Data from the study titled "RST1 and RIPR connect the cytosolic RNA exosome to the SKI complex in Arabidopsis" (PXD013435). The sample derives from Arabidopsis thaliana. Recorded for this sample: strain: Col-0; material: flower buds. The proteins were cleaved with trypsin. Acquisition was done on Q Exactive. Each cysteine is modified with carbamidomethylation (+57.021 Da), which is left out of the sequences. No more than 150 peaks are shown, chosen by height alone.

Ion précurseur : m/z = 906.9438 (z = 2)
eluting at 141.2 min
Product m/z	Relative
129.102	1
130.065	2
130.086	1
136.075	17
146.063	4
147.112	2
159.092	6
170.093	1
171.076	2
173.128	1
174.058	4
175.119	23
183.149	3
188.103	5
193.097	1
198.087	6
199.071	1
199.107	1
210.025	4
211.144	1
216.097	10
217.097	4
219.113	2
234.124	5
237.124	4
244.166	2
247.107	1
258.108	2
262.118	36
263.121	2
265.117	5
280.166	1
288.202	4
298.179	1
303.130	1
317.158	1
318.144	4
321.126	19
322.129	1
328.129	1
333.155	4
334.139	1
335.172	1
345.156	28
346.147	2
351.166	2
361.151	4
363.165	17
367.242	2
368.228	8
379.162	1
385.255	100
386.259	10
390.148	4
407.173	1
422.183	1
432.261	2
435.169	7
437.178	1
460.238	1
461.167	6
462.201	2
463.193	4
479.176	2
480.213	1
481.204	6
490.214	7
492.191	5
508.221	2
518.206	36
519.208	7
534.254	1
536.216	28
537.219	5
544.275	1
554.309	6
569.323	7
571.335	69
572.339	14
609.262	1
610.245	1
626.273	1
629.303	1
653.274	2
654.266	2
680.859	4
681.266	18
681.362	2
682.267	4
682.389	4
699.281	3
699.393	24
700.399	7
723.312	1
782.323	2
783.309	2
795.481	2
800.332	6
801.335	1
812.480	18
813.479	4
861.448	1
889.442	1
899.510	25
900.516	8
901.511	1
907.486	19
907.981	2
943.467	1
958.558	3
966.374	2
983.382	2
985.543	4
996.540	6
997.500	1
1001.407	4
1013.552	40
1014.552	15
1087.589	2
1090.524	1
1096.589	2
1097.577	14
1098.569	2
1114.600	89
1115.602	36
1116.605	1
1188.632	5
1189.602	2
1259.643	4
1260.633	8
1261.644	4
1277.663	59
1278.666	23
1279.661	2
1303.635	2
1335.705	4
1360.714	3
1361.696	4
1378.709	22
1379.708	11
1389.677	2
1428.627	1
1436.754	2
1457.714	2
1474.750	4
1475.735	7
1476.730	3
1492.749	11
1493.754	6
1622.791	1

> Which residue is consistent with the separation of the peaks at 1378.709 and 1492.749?
The step is 114.040; asparagine (N) has residue mass 114.043 and matches it.

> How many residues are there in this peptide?
Its length is 14 residues.

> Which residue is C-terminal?
Arginine (R).

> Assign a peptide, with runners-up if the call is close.
[Acetyl]-MFNTYTNSLQWPIR (near certain)

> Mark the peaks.
136.075,immonium Y
146.063,a1
159.092,immonium W
174.058,b1
175.119,y1
183.149,PI-CO internal
188.103,NT-CO internal
198.087,NT-H2O internal
211.144,PI internal
216.097,NT internal
234.124,FN-CO internal
237.124,TY-CO internal
247.107,TY-H2O internal
262.118,FN internal
263.121,FN internal iso1
265.117,TY internal
288.202,y2
303.130,TNS internal
321.126,b2
322.129,b2 iso1
345.156,FNT-H2O internal
361.151,NTY-H2O internal
363.165,FNT internal
367.242,y3-H2O
368.228,y3-NH3
379.162,NTY internal
385.255,y3
386.259,y3 iso1
407.173,a3
435.169,b3
508.221,a4
518.206,b4-H2O
519.208,b4-H2O iso1
536.216,b4
537.219,b4 iso1
554.309,y4-NH3
571.335,y4
572.339,y4 iso1
680.859,y11-H2O²⁺
681.266,b5-H2O
681.362,y11-H2O²⁺ iso1
682.267,b5-H2O iso1
699.281,b5
699.393,y5
700.399,y5 iso1
782.323,b6-H2O
800.332,b6
801.335,b6 iso1
812.480,y6
813.479,y6 iso1
899.510,y7
900.516,y7 iso1
901.511,y7 iso2
1001.407,b8
1013.552,y8
1014.552,y8 iso1
1096.589,y9-H2O
1097.577,y9-NH3
1114.600,y9
1115.602,y9 iso1
1116.605,y9 iso2
1259.643,y10-H2O
1260.633,y10-NH3
1261.644,y10-NH3 iso1
1277.663,y10
1278.666,y10 iso1
1279.661,y10 iso2
1361.696,y11-NH3
1378.709,y11
1379.708,y11 iso1
1428.627,b11
1474.750,y12-H2O
1475.735,y12-NH3
1476.730,y12-NH3 iso1
1492.749,y12
1493.754,y12 iso1
1622.791,y13-NH3

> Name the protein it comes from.
tRNA(adenine(34)) deaminase, chloroplastic (TADA, Q9S7I0), residues 1 to 14; number of other genes with the same peptide: 3.

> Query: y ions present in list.
y1, y2, y3, y4, y5, y6, y7, y8, y9, y10, y11 and y12.